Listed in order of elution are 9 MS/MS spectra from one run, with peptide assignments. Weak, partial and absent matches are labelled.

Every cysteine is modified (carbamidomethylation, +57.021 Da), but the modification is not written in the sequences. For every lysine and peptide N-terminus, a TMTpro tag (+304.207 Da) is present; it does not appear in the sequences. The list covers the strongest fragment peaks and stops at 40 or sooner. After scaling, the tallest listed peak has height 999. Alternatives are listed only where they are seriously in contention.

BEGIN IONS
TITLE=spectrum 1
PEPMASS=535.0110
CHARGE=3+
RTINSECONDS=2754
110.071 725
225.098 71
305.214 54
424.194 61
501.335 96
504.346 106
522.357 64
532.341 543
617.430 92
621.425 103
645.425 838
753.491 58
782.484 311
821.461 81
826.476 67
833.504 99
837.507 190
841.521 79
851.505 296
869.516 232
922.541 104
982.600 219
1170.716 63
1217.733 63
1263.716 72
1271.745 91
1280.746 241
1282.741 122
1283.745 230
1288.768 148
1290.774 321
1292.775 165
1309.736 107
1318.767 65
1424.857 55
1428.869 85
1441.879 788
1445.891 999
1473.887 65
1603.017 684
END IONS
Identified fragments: 1603.017 (parent) | 982.600 (b6) | 504.346 (y2-H2O) | 621.425 (y3) | 833.504 (y5) | 501.335 (b2) | 522.357 (y2) | 753.491 (b4-NH3) | 305.214 (whole tag)
What it could be:
1. PVIRPDVAK | likely

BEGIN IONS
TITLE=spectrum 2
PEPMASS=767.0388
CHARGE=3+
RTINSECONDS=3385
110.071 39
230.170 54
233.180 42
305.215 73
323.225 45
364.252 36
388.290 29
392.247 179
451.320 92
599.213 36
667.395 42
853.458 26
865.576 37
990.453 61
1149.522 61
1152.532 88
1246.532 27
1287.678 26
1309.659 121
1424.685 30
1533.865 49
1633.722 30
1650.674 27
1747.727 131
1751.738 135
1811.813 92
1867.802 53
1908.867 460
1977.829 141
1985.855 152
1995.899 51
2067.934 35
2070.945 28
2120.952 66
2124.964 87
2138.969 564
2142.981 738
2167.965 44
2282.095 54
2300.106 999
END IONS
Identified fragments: 392.247 (b1) | 451.320 (y1) | 305.215 (whole tag) | 667.395 (y3) | 364.252 (a1) | 1424.685 (y10) | 1246.532 (b8) | 1287.678 (y9) | 853.458 (y5)
What it could be:
1. SPPCEDFSVTGESEK + a sodium ion in place of a proton (+21.982 Da) (site open) | possible

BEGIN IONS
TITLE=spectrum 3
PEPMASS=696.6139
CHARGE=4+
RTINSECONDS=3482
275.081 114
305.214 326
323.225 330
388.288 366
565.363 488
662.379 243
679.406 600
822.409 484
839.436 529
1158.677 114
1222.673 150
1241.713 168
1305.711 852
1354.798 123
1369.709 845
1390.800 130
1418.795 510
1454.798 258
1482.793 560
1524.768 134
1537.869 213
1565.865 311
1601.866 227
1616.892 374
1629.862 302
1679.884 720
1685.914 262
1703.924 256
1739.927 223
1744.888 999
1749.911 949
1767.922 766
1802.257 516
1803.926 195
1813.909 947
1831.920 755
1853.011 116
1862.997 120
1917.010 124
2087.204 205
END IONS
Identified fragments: 1813.909 (b10-NH3) | 679.406 (y3) | 839.436 (y4) | 565.363 (y2) | 822.409 (y4-NH3) | 305.214 (whole tag) | 662.379 (y3-NH3)
What it could be:
1. MHESM[+15.9949]KLFDSICNNK isolated at M+1 | unlikely
2. M[+15.9949]HESMKLFDSICNNK isolated at M+1 | unlikely

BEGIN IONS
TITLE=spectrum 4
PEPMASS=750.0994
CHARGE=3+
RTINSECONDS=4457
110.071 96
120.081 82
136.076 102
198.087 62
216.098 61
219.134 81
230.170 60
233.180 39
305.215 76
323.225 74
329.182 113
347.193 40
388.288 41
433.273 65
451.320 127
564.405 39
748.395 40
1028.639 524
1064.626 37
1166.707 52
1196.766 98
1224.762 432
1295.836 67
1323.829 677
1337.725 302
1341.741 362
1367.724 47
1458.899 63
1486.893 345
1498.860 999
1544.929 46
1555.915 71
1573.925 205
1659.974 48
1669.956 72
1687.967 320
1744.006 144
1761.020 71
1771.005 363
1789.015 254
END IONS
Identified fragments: 1323.829 (b6) | 1028.639 (b3) | 1224.762 (b5) | 1771.005 (b10-H2O) | 1486.893 (b7) | 1687.967 (b9) | 1789.015 (b10) | 1573.925 (b8) | 329.182 (y3-H2O) | 136.076 (imm(Y)) | 1196.766 (a5) | 219.134 (y2) | 305.215 (whole tag) | 1669.956 (b9-H2O) | 1761.020 (a10) | 1555.915 (b8-H2O) | 1295.836 (a6) | 433.273 (b1) | 1458.899 (a7) | 198.087 (NT-H2O internal) | 216.098 (NT internal) | 1659.974 (a9) | 347.193 (y3)
What it could be:
1. QYKPVVYSNTIQSL | confident

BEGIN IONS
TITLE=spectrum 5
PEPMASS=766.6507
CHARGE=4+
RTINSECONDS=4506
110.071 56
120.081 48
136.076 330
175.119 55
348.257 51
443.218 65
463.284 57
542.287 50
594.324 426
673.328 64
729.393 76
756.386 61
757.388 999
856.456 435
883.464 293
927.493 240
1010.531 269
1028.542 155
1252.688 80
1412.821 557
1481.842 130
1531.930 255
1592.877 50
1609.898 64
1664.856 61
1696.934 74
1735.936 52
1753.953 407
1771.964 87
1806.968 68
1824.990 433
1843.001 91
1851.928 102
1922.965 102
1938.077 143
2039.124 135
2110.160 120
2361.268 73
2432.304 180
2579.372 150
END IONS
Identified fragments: 757.388 (b4) | 1412.821 (y9) | 856.456 (b5) | 1824.990 (y14-H3PO4) | 594.324 (b3) | 1753.953 (y13-H3PO4) | 136.076 (imm(Y)) | 883.464 (y7) | 1010.531 (b7-H2O) | 927.493 (b6) | 1028.542 (b7) | 1938.077 (y15-H3PO4) | 2039.124 (y16-H3PO4) | 1481.842 (y10-H3PO4) | 2110.160 (y17-H3PO4) | 1851.928 (y13) | 1922.965 (y14) | 729.393 (a4) | 1696.934 (y12-H3PO4) | 443.218 (y3) | 673.328 (y5) | 1609.898 (y11-H3PO4) | 463.284 (b2) | 110.071 (imm(H)) | 175.119 (y1) | 542.287 (y4)
What it could be:
1. TGMYVATLAGSQS[+79.9663]PKPLMVHMR | probable

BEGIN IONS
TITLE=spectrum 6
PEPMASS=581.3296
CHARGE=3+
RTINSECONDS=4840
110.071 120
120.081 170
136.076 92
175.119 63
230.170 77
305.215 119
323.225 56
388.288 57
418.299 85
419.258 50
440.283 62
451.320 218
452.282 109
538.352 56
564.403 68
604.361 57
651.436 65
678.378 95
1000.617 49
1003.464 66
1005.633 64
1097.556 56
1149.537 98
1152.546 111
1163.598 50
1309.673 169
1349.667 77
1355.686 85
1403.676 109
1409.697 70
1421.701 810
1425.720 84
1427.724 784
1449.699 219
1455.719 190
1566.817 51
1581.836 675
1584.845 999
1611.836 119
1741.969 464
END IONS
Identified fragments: 1741.969 (parent) | 451.320 (y1) | 120.081 (imm(F)) | 305.215 (whole tag) | 136.076 (imm(Y)) | 1097.556 (y6) | 1163.598 (b7) | 419.258 (b1)
What it could be:
1. NIIGYFEQK with a sodium ion in place of a proton (+21.982 Da); the site is not settled | possible

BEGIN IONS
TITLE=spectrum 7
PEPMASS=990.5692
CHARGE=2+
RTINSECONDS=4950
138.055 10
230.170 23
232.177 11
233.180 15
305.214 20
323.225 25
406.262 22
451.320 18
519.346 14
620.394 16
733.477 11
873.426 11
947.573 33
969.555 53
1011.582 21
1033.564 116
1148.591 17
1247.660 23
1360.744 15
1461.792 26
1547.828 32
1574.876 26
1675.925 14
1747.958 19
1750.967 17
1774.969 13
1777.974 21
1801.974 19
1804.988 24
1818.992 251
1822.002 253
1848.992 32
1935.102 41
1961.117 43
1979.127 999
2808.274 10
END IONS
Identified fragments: 969.555 (b6) | 1461.792 (y11) | 1574.876 (y12) | 1247.660 (y9) | 406.262 (b1) | 1011.582 (y7) | 305.214 (whole tag) | 451.320 (y1) | 1148.591 (y8) | 620.394 (b3) | 1360.744 (y10) | 519.346 (b2) | 733.477 (b4)
What it could be:
1. TLTIVDTGIGMTK with a sodium ion in place of a proton (+21.982 Da) (unlocalised) | unlikely
2. TLTLVDTGIGMTK with a sodium ion in place of a proton (+21.982 Da); the site is not settled | unlikely

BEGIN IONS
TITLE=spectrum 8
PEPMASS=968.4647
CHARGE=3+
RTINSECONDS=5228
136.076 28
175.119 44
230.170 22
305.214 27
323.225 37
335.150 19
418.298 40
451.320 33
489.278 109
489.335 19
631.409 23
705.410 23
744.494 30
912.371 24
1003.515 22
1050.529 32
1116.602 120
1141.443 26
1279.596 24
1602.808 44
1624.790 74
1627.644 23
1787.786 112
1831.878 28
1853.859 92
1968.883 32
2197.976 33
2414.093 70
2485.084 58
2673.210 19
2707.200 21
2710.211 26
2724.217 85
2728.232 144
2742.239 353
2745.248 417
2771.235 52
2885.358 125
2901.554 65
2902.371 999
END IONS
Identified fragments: 1116.602 (y10) | 1787.786 (b14) | 489.278 (y4) | 1853.859 (y17) | 175.119 (y1) | 1602.808 (y15) | 418.298 (b1) | 1968.883 (y18) | 1050.529 (b7) | 305.214 (whole tag) | 705.410 (b4) | 1003.515 (y9) | 489.335 (b2)
What it could be:
1. LASETEDNDNSLGDILQASDNLSR plus a sodium ion in place of a proton (+21.982 Da), site not determined | possible

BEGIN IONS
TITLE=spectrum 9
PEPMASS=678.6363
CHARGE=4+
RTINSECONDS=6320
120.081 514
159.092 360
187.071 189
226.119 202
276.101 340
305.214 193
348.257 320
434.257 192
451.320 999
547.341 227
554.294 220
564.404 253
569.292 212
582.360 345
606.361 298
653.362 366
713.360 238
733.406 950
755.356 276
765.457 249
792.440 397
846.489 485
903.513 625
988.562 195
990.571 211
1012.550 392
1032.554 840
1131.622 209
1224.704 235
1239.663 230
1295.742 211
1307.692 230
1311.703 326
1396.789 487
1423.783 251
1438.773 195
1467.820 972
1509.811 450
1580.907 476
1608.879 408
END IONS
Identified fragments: no assignments
What it could be: unknown

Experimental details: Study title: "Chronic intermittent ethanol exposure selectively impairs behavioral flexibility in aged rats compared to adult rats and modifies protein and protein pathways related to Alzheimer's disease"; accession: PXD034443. The sample was obtained from Rattus norvegicus. Experimental condition: material: hippocampus; time: aged (70 weeks old at start); tmt mix: ethanol gavage and water gavage rats; fraction: 13. The proteins were cleaved with trypsin. Run on Q Exactive HF.